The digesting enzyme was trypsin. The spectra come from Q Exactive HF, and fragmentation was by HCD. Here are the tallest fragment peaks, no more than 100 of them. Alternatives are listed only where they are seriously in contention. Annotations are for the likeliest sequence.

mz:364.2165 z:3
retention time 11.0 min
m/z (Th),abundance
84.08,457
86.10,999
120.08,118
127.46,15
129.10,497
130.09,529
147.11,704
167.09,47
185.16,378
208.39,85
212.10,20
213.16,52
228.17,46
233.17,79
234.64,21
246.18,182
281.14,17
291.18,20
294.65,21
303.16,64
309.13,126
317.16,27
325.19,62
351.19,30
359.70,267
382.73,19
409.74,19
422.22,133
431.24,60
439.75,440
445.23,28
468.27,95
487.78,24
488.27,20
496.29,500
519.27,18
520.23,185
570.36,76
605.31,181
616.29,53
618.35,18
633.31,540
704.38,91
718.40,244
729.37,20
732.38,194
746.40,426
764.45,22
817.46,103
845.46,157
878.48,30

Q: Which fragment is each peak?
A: 84.08 Imm-K-NH3, 86.10 Imm-L/I, 129.10 y1-H2O, 130.09 y1-NH3, 147.11 y1, 185.16 a2, 212.10 int(PN), 213.16 b2, 228.17 y2-H2O, 246.18 y2, 281.14 int(NH(cam)-CO), 309.13 int(NH(cam)), 325.19 int(PNI), 382.73 y6 2+, 422.22 int(LNH(cam)), 431.24 y7-NH3 2+, 439.75 y7 2+, 487.78 y8-NH3 2+, 496.29 y8 2+, 519.27 int(LNH(cam)P), 520.23 int(NH(cam)PN), 570.36 y5, 704.38 a6, 732.38 b6, 764.45 y6, 817.46 a7, 845.46 b7, 878.48 y7

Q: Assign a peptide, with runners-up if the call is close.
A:
- VLNH(cam)PNIVK - 90%

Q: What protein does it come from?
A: Serine/threonine-protein kinase MARK2 (MARK2, Q7KZI7), residues 106 to 114.

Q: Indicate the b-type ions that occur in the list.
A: b2, b6 and b7.

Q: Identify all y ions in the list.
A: y1, y2, y5, y6, y7 and y8.